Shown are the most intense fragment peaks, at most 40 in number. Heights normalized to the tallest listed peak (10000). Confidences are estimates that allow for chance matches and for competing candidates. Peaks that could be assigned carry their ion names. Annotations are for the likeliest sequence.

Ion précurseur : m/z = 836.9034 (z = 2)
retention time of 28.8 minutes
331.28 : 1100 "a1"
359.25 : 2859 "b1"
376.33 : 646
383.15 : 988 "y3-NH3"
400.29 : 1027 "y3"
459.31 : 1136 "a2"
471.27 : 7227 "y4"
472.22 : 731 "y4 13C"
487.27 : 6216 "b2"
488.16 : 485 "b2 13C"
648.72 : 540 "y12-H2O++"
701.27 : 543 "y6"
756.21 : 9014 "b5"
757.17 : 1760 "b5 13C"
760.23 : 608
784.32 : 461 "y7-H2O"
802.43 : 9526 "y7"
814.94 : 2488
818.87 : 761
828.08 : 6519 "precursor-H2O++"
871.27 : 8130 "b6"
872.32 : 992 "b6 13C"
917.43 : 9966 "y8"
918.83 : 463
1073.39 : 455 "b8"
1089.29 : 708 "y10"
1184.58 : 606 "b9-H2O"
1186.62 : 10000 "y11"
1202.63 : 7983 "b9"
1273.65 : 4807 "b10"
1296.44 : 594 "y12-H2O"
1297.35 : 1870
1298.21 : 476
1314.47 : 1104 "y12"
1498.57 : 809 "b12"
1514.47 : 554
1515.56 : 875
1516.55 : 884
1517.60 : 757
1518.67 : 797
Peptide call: [TMT6plex]-EQPGDDTTEAPQR
Assignment confidence: 99%
Modified residues: a TMT 6/10/11-plex tag on the N-terminus
Formula: C65[13C]4H110N19[15N]O28
Theoretical neutral mass: 1671.7903 Da
Precursor error: +1.2 ppm
Matched intensity: 90%
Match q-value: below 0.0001
Protein: Protein OS-9 (Os9, Q8K2C7)
Species: Mus musculus
Measured neutral mass: 1671.792 Da

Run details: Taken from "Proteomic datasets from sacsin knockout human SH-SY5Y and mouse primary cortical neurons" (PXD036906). The sample under study is from Mus musculus. Enzyme: trypsin. The fragments were produced by CID. Fragment tolerance: 0.5 m/z.